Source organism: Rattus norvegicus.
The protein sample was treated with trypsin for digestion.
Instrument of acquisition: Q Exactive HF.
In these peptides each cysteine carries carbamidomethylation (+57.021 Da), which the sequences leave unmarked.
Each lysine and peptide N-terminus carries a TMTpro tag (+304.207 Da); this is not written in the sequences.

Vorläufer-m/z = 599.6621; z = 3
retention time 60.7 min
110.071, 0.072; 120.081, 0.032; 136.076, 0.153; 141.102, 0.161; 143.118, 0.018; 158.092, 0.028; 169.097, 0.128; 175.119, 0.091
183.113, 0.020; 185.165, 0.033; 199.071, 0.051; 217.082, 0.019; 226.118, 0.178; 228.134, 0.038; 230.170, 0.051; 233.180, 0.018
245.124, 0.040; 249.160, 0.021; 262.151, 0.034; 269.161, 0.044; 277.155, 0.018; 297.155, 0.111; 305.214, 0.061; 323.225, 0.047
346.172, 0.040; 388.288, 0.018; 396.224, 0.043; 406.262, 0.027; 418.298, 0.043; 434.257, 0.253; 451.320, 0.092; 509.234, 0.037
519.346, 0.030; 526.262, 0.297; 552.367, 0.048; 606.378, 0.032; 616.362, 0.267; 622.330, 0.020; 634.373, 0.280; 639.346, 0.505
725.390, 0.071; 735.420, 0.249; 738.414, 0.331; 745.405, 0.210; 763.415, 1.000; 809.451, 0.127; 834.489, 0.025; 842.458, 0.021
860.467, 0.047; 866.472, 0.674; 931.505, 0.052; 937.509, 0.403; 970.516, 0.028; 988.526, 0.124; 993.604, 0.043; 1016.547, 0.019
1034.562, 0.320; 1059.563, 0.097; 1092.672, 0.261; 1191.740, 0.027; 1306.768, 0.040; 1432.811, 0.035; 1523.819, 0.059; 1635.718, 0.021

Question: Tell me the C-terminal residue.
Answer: R (arginine).

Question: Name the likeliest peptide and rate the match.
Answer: ELSEPAGAVIYTSR
Assignment confidence: 99%

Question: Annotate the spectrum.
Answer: 175.119 (y1), 262.151 (y2), 526.262 (y4), 639.346 (y5), 738.414 (y6), 809.451 (y7), 866.472 (y8), 937.509 (y9), 1034.562 (y10), 434.257 (b1), 634.373 (b3), 763.415 (b4), 860.467 (b5), 931.505 (b6), 988.526 (b7), 1059.563 (b8), 158.092 (y1-NH3), 245.124 (y2-NH3), 346.172 (y3-NH3), 509.234 (y4-NH3), 396.224 (y7-H2O²⁺), 1016.547 (y10-H2O), 616.362 (b3-H2O), 745.405 (b4-H2O), 842.458 (b5-H2O), 970.516 (b7-H2O), 406.262 (a1), 519.346 (a2), 606.378 (a3), 735.420 (a4), 141.102 (PA-CO internal), 169.097 (PA internal), 199.071 (SE-H2O internal), 217.082 (SE internal), 226.118 (PAG internal), 228.134 (GAV internal), 249.160 (IY-CO internal), 277.155 (IY internal), 297.155 (PAGA internal), 136.076 (imm Y), 305.214 (intact tag)

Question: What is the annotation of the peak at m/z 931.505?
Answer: Assignment for m/z 931.505: b6, i.e. the first 6 residues (ELSEPA), charge 1+.

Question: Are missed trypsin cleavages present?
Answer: None present.